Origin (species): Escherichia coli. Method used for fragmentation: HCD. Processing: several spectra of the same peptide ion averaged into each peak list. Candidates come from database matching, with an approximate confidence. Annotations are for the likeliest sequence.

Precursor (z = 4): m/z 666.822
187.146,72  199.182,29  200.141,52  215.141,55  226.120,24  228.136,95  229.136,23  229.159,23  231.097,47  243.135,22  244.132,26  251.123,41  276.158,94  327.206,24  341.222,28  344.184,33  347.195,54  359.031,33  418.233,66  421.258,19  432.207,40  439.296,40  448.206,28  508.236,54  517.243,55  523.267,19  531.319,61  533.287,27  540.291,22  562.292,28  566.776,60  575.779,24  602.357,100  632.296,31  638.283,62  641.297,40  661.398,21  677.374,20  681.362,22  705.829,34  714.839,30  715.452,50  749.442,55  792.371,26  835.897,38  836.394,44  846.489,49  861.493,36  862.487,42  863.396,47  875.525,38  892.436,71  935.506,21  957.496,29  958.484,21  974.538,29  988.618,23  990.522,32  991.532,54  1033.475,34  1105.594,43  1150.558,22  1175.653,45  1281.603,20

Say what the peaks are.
{"276.158": "y2 +KE", "347.195": "y3 +A", "418.233": "y4 +A", "531.319": "y5 +L", "602.357": "y6 +A", "846.489": "y8 +ML", "974.538": "y9 +Q", "1105.594": "y10 +M", "523.267": "b5", "792.371": "b8 +DPG", "432.207": "b9²⁺ +A", "1150.558": "b12 +TSV", "575.779": "b12²⁺", "1281.603": "b13 +M", "641.297": "b13²⁺", "714.839": "b14²⁺ +F", "892.436": "y16-H2O²⁺", "1033.475": "b11-H2O", "517.243": "b11-H2O²⁺", "566.776": "b12-H2O²⁺", "632.296": "b13-H2O²⁺", "705.829": "b14-H2O²⁺", "200.141": "internal AK", "226.120": "internal PGA", "327.206": "internal ALAA"}

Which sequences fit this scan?
1. SIGHQDPGATSVMFMMQMLALAAKE (0.99)

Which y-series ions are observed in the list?
y2, y3, y4, y5, y6, y8, y9 and y10.

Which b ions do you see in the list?
b5, b8, b9, b12, b13 and b14.

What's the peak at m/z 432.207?
Identity of m/z 432.207: b9²⁺ - the first 9 residues (SIGHQDPGA), charge 2+.

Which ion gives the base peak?
The annotation at m/z 602.357 is y6, which stands for the last 6 residues (ALAAKE), charge 1+.